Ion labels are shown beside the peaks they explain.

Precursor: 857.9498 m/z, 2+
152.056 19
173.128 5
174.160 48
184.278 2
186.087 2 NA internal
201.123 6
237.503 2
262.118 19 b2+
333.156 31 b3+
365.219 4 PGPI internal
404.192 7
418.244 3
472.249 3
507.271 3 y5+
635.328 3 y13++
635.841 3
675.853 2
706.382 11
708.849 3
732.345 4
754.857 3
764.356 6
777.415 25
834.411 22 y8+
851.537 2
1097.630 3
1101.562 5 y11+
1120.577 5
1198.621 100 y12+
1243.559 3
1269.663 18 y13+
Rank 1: FNAIAPGPIPTEGAFGR
Estimated confidence: 90%
Modified residues: none; Molecular formula: C79H119N21O22; Error: +0.7 ppm; Intensity explained: 56%; Backbone bonds with an ion: 7 of 16; Taxon: Caenorhabditis elegans; Neutral mass: 1713.885 Da; Residues the ladder does not order: F1-N2, G7-I9, P10-E12, G13-R17

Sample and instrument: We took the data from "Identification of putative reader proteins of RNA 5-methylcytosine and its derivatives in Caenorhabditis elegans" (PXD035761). This sample is of Caenorhabditis elegans origin. RNA pulldown study to find proteins that read 5-methylcytosine (m5C) and its oxidised derivatives (hm5C, hm5Cm, f5C) in C. elegans. Biotinylated RNA baits carrying modified cytosines in single-strand, double-strand and loop contexts were incubated with whole-worm lysates from gravid adults, with beads-only and unmodified-C baits as controls, in biological triplicate. Recorded for this sample: material: whole worm lysate, RNA bait pulldown; time: gravid adult; medium: NGM plates with E. coli HB101. Peptides were generated by digestion with trypsin. The peptides were measured on Q Exactive. Peaks come from MaxQuant's processed lists, in which most multiply charged fragments are given as 1+.